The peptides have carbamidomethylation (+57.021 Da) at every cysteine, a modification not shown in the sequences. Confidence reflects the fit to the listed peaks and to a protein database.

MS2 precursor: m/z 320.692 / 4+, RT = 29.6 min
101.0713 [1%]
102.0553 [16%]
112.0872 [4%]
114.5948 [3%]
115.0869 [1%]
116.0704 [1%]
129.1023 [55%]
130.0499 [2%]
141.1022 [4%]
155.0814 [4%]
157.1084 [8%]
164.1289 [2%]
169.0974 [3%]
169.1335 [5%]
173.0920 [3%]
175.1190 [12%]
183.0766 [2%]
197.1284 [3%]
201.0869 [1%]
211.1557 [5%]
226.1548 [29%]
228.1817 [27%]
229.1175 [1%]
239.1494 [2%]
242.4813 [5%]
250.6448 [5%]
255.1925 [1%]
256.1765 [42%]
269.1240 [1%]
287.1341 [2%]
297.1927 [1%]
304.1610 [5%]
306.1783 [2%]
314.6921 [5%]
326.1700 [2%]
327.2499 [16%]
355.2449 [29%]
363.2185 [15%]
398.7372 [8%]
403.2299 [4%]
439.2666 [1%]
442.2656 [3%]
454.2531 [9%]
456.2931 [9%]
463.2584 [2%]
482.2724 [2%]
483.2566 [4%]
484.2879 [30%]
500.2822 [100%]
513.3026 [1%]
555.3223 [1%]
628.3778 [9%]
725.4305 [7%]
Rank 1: RVVEAPKPVER
Match confidence: 99%
PTMs: none; Elemental formula: C56H98N18O16; Matched intensity: 84%; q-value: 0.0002; Source protein: Major outer membrane protein OmpA (PBR_1963, D8DWD3); Protein's organism: Segatella baroniae; Order not shown by the fragments: R1-V2
Assigned peaks: 102.06 immonium E, 112.09 immonium R-NH3, 141.10 internal-AP-CO, 157.11 y1-H2O, 169.10 internal-AP, 169.13 internal-PV-CO, 173.09 internal-EA-CO, 175.12 y1, 183.08 internal-EA-H2O, 197.13 internal-PV, 201.09 internal-EA, 226.15 internal-PK, 228.18 a2, 229.12 internal-VE, 239.15 b2-NH3, 242.48 y6(3+), 250.64 y4(2+), 256.18 b2, 287.13 y2-NH3, 297.19 internal-APK, 304.16 y2, 306.18 y5-NH3(2+), 314.69 y5(2+), 326.17 internal-PVE, 327.25 a3, 355.24 b3, 363.22 y6(2+), 398.74 y7(2+), 403.23 y3, 439.27 b8(2+), 454.25 y8-H2O(2+), 456.29 a4, 463.26 y8(2+), 482.27 y4-H2O, 483.26 y4-NH3, 484.29 b4, 500.28 y4, 555.32 b5, 628.38 y5, 725.43 y6

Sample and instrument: Source organism: Segatella baroniae B14. Conditions of this sample: strain: B14; material: cells; medium: M2-B. Proteins were digested with trypsin. Instrument = Q Exactive HF; fragmentation = HCD.